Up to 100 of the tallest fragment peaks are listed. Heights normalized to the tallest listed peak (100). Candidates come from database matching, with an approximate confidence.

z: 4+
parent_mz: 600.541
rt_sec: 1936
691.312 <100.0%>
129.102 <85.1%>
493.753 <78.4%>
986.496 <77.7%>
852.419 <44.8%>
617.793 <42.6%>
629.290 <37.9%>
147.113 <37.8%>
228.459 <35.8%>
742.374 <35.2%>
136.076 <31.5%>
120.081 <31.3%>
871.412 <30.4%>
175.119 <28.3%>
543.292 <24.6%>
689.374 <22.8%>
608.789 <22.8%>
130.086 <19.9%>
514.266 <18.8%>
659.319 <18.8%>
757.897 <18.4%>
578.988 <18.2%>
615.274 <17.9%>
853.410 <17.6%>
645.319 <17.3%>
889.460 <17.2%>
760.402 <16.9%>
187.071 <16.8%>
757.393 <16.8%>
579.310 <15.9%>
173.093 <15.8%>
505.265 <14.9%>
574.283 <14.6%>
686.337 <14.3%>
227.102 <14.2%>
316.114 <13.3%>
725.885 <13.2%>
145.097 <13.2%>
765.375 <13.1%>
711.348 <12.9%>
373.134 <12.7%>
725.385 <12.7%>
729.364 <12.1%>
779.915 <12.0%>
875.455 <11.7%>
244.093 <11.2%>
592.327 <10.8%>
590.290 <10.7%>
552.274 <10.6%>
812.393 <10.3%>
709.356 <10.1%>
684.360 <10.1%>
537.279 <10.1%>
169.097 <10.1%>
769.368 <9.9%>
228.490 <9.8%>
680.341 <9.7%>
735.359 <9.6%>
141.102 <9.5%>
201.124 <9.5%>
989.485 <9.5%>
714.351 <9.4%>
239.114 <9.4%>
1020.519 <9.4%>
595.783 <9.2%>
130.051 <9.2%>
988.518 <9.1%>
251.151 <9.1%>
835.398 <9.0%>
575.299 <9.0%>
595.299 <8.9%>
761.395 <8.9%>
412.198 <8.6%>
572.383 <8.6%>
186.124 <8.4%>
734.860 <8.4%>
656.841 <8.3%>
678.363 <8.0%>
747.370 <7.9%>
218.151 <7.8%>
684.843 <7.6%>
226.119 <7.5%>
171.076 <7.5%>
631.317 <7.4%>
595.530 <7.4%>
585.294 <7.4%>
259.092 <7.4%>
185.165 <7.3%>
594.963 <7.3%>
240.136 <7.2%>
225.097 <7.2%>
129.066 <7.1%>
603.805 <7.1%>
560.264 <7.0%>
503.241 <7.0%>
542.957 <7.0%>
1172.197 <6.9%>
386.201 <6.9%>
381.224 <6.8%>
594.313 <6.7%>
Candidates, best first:
  KGQEADLEAGGEEVPEANGSAGKR	secure
Modifications: none
Matched intensity: 28%
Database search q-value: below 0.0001
Source protein: Cell growth-regulating nucleolar protein (LYAR, Q9NX58)
Protein's organism: Homo sapiens
Precursor neutral mass: 2398.135 Da
Residues the ladder does not order: K1-G2, Q3-A5, G10-E13, N18-K23
Assigned peaks: 169.10 = b2-NH3; 175.12 = y1; 186.12 = b2; 244.09 = internal GGE; 316.11 = internal EAD; 373.13 = internal GGEE; 493.75 = y10^2+; 514.27 = b5; 543.29 = y11^2+; 629.29 = b6; 689.37 = y7; 729.36 = y15^2+; 742.37 = b7; 760.40 = y8; 853.41 = b8-H2O; 871.41 = b8; 889.46 = y9; 986.50 = y10

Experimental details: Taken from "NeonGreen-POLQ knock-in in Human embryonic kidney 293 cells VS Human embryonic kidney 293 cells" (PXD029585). Species of origin: Homo sapiens. Conditions of this sample: strain: HEK-293T; material: nuclear extract; extract: mNeonGreen-Trap immunoprecipitation. Peptides were produced with trypsin as the protease. Note that the data were acquired on Orbitrap Exploris 480 with HCD fragmentation.